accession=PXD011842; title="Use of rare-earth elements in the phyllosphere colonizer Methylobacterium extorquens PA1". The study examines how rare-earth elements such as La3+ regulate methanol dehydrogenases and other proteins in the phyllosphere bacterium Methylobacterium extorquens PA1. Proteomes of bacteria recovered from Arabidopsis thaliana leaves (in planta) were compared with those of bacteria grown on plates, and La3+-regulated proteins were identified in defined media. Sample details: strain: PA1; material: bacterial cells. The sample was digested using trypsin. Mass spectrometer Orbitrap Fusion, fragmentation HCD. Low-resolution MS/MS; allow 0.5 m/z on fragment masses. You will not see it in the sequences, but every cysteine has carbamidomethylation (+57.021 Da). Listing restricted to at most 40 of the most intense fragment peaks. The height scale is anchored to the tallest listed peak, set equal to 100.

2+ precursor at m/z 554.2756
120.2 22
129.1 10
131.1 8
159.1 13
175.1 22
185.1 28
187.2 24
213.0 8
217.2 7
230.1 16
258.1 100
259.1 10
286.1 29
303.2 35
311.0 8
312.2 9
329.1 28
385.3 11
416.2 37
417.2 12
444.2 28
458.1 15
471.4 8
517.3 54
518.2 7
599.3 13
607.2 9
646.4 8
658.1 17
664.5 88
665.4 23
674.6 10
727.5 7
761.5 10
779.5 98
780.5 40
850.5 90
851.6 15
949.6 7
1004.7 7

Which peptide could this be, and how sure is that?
{"(carb)-DVADFTLGAR": 0.90}

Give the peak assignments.
- imm(F), 120.2
- a1, 131.1
- b1, 159.1
- y1, 175.1
- a2, 230.1
- b2, 258.1
- y3-NH3, 286.1
- y3, 303.2
- b3-NH3, 312.2
- b3, 329.1
- y4, 416.2
- y4 isotope, 417.2
- b4, 444.2
- y5, 517.3
- y5 isotope, 518.2
- y6-H2O, 646.4
- y6, 664.5
- y6 isotope, 665.4
- y7, 779.5
- y7 isotope, 780.5
- y8, 850.5
- y8 isotope, 851.6
- y9, 949.6

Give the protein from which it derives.
Probable cytosol aminopeptidase (pepA, A9VXD6), residues 124 to 133.

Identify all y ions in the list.
y1, y3, y4, y5, y6, y7, y8 and y9.

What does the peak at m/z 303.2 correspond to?
mz=303.2; ion=y3; description=the last 3 residues (GAR), charge 1+